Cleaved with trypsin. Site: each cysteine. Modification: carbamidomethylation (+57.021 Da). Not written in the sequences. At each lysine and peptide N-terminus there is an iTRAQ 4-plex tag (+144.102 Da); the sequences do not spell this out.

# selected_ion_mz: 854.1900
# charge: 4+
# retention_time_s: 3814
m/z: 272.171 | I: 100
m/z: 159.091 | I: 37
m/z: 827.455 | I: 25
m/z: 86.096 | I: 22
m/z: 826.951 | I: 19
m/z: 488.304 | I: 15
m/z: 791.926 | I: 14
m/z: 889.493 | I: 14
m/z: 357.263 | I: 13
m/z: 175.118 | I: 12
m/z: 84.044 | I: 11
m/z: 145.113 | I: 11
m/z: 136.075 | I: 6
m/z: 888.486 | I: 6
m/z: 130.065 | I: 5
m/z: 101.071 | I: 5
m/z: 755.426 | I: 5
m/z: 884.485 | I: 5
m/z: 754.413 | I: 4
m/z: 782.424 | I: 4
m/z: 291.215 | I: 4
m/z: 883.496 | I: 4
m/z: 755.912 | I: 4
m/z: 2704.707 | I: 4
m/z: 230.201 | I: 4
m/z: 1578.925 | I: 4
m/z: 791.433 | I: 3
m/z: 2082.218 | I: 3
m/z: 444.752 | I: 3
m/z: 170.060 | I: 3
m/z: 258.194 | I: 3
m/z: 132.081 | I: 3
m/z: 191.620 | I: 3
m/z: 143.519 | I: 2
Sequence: IVMPPKPDENTAALWQQLADAQSSFDPR (0.90)
Monoisotopic mass: 3412.7329 Da | Bonds covered: 9 of 27 | Residues whose order the peaks leave open: P4-T11, W15-D26
Interpreted peaks:
mz,ion
84.044,Imm-E-H2O
86.096,Imm-L/I
101.071,Imm-Q
159.091,Imm-W
175.118,y1
230.201,a1
258.194,b1
272.171,y2
357.263,b2
488.304,b3
755.912,b11^2
782.424,b12-H2O^2
791.433,b12^2
826.951,b13^2
827.455,b13^2 isotope
883.496,b14^2